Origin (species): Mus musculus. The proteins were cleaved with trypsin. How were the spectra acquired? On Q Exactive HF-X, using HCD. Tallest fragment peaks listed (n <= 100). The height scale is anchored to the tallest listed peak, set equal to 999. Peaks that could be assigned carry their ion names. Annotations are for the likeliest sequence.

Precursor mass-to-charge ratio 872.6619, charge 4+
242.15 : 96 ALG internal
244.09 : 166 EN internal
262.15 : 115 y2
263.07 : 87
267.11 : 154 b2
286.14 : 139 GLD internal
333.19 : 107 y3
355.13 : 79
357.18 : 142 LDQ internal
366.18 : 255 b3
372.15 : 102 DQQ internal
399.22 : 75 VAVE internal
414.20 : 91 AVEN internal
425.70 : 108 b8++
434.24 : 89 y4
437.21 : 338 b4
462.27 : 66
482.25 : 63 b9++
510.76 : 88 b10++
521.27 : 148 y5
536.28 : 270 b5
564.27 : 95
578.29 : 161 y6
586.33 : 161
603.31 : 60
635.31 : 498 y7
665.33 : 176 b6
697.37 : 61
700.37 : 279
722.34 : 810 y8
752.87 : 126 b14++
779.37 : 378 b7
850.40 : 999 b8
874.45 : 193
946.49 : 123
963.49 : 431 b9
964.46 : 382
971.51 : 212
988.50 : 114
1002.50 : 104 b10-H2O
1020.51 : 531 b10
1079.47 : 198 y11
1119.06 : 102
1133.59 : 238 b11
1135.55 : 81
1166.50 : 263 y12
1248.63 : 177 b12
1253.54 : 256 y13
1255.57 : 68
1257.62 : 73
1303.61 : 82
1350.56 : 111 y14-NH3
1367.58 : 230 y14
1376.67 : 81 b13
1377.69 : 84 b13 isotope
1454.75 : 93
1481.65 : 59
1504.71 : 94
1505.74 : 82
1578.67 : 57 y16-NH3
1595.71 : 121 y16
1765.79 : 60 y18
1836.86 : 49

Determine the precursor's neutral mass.
From (m/z − 1.00728) × 4 we get 3486.618 Da.

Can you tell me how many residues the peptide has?
Length: 34 residues.

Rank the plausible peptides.
1. [Acetyl]-SHVAVENALGLDQQFAGLDLNSSDNQSGGSTASR (confidence 99%)

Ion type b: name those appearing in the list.
b2, b3, b4, b5, b6, b7, b8, b9, b10, b11, b12, b13 and b14.

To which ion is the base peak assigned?
The peak at m/z 850.40 is the ion b8, which here means the first 8 residues (SHVAVENA), charge 1+.

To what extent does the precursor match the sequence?
Expected m/z 872.6635; deviation -1.8 ppm.

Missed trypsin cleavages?
It has none.